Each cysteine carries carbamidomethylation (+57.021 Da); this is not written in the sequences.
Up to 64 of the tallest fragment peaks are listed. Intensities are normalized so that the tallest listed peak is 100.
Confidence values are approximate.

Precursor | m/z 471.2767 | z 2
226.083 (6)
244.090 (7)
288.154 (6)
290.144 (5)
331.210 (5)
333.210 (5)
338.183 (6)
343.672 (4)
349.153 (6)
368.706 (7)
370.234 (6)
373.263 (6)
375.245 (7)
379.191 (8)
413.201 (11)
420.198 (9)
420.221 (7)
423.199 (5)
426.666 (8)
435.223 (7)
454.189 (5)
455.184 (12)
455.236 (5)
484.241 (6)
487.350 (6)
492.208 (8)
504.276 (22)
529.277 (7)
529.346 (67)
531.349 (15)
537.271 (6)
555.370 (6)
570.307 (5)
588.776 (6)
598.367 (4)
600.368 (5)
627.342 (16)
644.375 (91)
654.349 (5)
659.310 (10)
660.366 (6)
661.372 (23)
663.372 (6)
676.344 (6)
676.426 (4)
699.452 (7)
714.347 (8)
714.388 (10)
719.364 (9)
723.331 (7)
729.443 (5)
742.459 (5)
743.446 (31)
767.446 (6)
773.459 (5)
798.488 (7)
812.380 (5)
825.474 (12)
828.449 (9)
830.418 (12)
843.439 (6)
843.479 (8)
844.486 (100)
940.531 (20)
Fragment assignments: 413.201 = b4; 529.346 = y4; 627.342 = y5-NH3; 644.375 = y5; 654.349 = b6; 743.446 = y6; 844.486 = y7
Proposed peptides:
1) PTVN(+0.98)QLIR [almost certain]
PTMs: deamidation on N4
Error: +5.0 ppm
Bond coverage: 5 of 7
From protein: Small ribosomal subunit protein uS12 (rpsL, Q57CQ3)
Location: 2-9
Species: Brucella abortus

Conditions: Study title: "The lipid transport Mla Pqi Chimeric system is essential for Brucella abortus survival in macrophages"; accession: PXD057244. The sample was prepared from Brucella abortus. Recorded for this sample: material: cell lysate; extract: Strep-tag affinity pull-down of MpcA (MagStrep XT beads). Enzymatic digestion was performed using trypsin. Mass spectrometer: timsTOF Pro.